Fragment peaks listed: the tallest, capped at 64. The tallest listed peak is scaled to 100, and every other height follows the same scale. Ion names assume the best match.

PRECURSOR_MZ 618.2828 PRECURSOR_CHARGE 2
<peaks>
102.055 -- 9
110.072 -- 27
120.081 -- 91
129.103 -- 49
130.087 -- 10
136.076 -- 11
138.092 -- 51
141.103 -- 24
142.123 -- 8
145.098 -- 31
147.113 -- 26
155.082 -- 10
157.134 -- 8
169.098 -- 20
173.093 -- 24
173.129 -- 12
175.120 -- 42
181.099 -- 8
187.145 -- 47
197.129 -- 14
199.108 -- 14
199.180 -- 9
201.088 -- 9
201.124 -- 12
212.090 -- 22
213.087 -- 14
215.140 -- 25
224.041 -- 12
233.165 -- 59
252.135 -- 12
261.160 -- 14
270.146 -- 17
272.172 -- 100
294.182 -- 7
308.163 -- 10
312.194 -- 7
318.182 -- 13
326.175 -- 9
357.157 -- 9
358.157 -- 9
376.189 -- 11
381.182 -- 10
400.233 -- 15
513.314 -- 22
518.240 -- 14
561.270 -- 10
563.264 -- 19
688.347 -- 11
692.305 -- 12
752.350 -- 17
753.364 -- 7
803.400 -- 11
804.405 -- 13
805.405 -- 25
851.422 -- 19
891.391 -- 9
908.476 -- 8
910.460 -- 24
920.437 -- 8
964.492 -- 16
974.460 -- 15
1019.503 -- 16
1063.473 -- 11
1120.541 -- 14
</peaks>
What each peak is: {"175.120": "y1 +R", "563.264": "y5", "692.305": "y6 +E", "1063.473": "y9 +EEL", "173.093": "b2 +TA", "155.082": "b2-H2O", "145.098": "a2", "102.055": "imm. E"}
Sequence: TAEELEAAMDR (confidence 90%)
Mods: none
Molecular formula: C49H82N14O21S
Mass error: +0.9 ppm
Backbone bonds with an ion: 4 of 10
Protein match: Uncharacterized ABC transporter ATP-binding protein YfmR (yfmR, O06476)
Species: Bacillus subtilis
Measured neutral mass: 1234.551 Da
Order taken from the database: T1-A2, E3-L5, A7-D10

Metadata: Species: Bacillus subtilis subsp. subtilis str. 168. The sample: strain: 168. The digestion used trypsin. For these measurements the instrument was Q Exactive.